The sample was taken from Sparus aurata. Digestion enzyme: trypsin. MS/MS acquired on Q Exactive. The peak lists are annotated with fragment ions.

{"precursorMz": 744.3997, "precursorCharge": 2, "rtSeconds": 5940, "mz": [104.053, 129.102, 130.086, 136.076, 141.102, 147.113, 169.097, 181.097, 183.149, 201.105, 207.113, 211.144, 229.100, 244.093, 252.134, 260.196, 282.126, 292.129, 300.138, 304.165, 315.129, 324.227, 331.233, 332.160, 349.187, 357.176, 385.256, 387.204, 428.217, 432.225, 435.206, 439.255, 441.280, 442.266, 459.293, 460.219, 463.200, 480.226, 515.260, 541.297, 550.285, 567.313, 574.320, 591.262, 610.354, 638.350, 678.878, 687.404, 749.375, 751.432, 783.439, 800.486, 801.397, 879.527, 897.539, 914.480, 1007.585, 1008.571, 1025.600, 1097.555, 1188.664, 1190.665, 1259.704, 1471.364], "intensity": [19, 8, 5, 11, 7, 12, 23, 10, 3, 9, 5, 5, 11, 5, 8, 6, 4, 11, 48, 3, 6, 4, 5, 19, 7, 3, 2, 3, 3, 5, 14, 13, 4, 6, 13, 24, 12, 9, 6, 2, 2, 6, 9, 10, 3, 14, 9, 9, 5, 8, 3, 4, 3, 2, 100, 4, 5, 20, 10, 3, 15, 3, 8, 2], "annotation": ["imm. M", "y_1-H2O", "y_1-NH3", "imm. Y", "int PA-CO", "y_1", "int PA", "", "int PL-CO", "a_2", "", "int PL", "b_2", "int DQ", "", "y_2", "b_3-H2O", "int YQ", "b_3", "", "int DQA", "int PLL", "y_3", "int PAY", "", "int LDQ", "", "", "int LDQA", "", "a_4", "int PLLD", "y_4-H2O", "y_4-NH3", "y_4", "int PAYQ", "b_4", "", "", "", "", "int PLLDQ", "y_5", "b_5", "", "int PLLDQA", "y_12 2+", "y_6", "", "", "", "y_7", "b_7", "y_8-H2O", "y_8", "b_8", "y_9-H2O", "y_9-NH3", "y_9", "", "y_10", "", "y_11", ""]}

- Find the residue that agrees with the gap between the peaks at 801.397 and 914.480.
  They sit 113.083 apart, and that matches leucine or isoleucine (L/I) (residue mass 113.084).

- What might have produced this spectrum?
  MPAYQPLLDQAIK
Est. probability: 0.99